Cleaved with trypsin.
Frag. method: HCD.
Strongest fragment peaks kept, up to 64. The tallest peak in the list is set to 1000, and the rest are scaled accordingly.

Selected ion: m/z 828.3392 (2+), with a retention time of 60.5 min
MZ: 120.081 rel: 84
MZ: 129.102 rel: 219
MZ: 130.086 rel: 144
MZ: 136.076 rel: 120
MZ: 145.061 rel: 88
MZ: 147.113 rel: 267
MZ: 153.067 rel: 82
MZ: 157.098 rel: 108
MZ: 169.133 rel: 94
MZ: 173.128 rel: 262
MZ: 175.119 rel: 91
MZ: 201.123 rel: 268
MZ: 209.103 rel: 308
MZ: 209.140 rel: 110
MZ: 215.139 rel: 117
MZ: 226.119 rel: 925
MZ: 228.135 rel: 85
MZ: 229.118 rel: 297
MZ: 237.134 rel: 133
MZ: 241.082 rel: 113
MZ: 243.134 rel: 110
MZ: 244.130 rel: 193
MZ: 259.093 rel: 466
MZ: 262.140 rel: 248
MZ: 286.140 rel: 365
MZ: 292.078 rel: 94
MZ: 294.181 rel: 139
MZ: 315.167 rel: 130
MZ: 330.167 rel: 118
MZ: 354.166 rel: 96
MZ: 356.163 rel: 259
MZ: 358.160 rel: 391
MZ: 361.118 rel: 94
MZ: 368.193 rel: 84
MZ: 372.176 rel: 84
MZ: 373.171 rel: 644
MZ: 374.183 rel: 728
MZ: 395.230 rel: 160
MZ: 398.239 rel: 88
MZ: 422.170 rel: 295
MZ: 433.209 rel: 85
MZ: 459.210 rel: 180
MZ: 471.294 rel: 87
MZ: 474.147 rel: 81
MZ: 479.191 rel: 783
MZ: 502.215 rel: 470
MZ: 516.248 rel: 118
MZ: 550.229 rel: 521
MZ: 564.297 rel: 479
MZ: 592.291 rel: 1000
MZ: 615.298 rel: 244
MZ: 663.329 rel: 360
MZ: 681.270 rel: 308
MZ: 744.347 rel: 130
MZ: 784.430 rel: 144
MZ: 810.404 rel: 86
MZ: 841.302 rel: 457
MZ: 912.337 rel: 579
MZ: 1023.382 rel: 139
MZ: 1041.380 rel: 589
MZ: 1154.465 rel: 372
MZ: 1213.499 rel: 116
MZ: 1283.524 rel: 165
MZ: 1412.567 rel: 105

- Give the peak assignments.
  y1 147.113
y2 262.140
y3 422.170
y4 479.191
y5 550.229
y6 681.270
y7 841.302
y8 912.337
y9 1041.380
y10 1154.465
b1 145.061
b2 244.130
b3 373.171
b4 502.215
b5 615.298
b6 744.347
y1-H2O 129.102
y1-NH3 130.086
b2-H2O 226.119
internal VE-CO 201.123
internal EI-CO 215.139
internal VE 229.118
internal EE-H2O 241.082
internal EI 243.134
internal EE 259.093
internal C[+57.0215]M 292.078
internal EEI-H2O 354.166
internal VEE 358.160
internal EAC[+57.0215] 361.118
internal EEI 372.176

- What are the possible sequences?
  [+43.0058]-TVEEIEAC[+57.0215]MAGC[+57.0215]DK
P(correct): 0.99
Close rivals: n/a

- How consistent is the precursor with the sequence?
  Using the theoretical m/z of 828.3391, one obtains an error of +0.1 ppm.

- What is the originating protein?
  Xaa-Pro dipeptidase (PEPD, P12955), residues 471 to 484.

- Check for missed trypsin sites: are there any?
  None.

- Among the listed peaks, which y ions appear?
  y1, y2, y3, y4, y5, y6, y7, y8, y9 and y10.